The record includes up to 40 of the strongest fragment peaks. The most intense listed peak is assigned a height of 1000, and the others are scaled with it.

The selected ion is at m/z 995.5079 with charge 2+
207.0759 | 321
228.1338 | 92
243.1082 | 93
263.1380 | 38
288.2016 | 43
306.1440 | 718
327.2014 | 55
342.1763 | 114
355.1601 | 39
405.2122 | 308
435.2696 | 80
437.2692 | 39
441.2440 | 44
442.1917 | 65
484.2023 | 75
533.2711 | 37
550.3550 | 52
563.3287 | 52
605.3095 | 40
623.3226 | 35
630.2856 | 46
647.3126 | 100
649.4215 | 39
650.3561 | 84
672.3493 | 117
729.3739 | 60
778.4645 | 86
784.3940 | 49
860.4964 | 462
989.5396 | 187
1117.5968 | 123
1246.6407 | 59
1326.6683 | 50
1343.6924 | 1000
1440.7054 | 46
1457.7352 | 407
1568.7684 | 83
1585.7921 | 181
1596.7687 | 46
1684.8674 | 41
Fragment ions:
ion	m/z
y2 +LR	288.2016
y3 +F	435.2696
y4 +Q	563.3287
y5 +S	650.3561
y7 +PL	860.4964
y8 +E	989.5396
y9 +Q	1117.5968
y10 +E	1246.6407
y11 +P	1343.6924
y11++	672.3493
y12 +N	1457.7352
y12++	729.3739
y13 +Q	1585.7921
y14 +V	1684.8674
b1 +(+43.01)-Y	207.0759
b2 +V	306.1440
b3 +V	405.2122
b4 +Q	533.2711
b5 +N	647.3126
y11-NH3	1326.6683
y12-NH3	1440.7054
y13-NH3	1568.7684
y13-H2O++	784.3940
b5-NH3	630.2856
internal-VQ	228.1338
internal-QN	243.1082
internal-VVQ	327.2014
internal-VQN	342.1763
internal-PEQ	355.1601
internal-VVQN	441.2440
internal-PEQE	484.2023
Rank 1: (+43.01)-YVVQNPEQEPLSQFLR
Reliability: confident
Modifications: carbamylation on the N-terminus
Elemental formula: C89H136N24O28
Calculated mass: 1988.9956 Da
Precursor mass error: +2.8 ppm
Bonds covered: 13 of 15
Protein match: Protein POF1B (POF1B, Q8WVV4)
Measured neutral mass: 1989.001 Da
Order not shown by the fragments: P10-L11, L15-R16

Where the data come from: Material from Homo sapiens was analysed. Experimental condition: strain: BT-474; material: cultured breast cancer cells; extract: full proteome, hydrophilic strong anion exchange fractionation; fraction: 12. Enzyme used for proteolysis: trypsin. Fragmentation: HCD.